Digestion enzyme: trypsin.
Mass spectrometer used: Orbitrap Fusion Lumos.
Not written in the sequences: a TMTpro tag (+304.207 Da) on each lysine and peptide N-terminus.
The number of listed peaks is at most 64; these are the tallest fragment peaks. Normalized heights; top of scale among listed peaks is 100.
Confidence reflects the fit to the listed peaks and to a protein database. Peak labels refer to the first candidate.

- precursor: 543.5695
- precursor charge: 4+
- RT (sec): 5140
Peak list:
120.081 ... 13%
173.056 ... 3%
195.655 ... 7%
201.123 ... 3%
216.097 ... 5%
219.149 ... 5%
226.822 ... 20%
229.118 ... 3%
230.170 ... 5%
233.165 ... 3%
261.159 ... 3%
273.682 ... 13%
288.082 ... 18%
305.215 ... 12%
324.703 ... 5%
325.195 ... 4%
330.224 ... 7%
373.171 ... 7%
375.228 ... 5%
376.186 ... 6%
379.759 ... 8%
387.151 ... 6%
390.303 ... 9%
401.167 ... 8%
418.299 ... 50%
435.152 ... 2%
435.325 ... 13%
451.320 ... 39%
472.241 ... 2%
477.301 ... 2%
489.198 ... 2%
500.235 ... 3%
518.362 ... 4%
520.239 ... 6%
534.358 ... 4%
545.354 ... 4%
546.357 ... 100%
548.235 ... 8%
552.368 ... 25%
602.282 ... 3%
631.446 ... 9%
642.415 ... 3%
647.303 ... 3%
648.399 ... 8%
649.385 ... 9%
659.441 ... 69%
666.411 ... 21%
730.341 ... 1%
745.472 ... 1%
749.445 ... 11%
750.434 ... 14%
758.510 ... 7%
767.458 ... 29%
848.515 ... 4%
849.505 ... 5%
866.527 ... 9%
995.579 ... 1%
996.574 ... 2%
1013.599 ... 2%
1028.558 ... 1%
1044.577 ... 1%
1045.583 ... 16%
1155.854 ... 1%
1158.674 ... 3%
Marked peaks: 451.320 -> y1 +K; 552.368 -> y2 +T; 666.411 -> y3 +N; 767.458 -> y4 +T; 866.527 -> y5 +V; 1013.599 -> y6 +F; 418.299 -> b1 +I; 546.357 -> b2 +Q; 659.441 -> b3 +L; 758.510 -> b4 +V; 1045.583 -> b7 +GDD; 1158.674 -> b8 +L; 534.358 -> y2-H2O; 648.399 -> y3-H2O; 649.385 -> y3-NH3; 324.703 -> y3-H2O++; 325.195 -> y3-NH3++; 749.445 -> y4-H2O; 750.434 -> y4-NH3; 375.228 -> y4-H2O++; 848.515 -> y5-H2O; 849.505 -> y5-NH3; 995.579 -> y6-H2O; 996.574 -> y6-NH3; 642.415 -> b3-NH3; 1028.558 -> b7-NH3; 390.303 -> a1; 518.362 -> a2; 631.446 -> a3; 173.056 -> int GD; 201.123 -> int VT; 216.097 -> int TN; 229.118 -> int DL; 233.165 -> int LF-CO; 261.159 -> int LF; 288.082 -> int GDD; 376.186 -> int DLF; 387.151 -> int VGDD; 401.167 -> int GDDL; 120.081 -> F immonium; 305.215 -> cleaved tag
Shortlist:
#1 IQLVGDDLFVTNTK (99%)
Molecular formula: C86[13C]14H165N19[15N]4O29 | Precursor error: -0.3 ppm | Bond coverage: 11 of 13 | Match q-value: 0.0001 | Residues whose order the peaks leave open: G5-D7